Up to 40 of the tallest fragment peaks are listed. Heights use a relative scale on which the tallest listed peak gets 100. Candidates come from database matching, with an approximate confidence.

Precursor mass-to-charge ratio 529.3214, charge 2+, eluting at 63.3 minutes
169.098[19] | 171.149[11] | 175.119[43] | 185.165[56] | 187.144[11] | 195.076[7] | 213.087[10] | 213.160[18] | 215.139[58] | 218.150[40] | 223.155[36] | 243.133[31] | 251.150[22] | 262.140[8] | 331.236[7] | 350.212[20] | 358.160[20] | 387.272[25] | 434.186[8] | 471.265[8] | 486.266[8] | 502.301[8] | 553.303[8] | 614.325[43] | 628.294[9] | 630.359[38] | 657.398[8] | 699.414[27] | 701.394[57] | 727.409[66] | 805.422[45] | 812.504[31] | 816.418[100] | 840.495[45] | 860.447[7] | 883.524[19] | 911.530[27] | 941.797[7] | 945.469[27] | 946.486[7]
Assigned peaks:
727.409  b6
215.139  b2
840.495  b7
614.325  b5
218.150  y2
812.504  a7
911.530  b8
699.414  a6
187.144  a2
486.266  b4
331.236  y3
Top hit: TIRDQLLAK [99%]
Formula: C46H84N14O14
Explained intensity: 35%
Bond coverage: 6 of 8
Source protein: Protein RecA (recA, P08280)
Neutral mass: 1056.628 Da
Order not shown by the fragments: T1-I2, R3-D4
Apparently also in the isolation window: LEDAGADIVR [z=2] - y1 175.119, b2 243.133, b3 358.160, y3 387.272, y4 502.301, y6 630.359, y7 701.394, y8 816.418, y9 945.469

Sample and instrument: The sample under study is from Pseudomonas aeruginosa PAO1. Recorded for this sample: material: cells; medium: M9 minimal medium; time: 16 h (mid-log phase). The peptides come from proteins digested with trypsin. The data come from Q Exactive.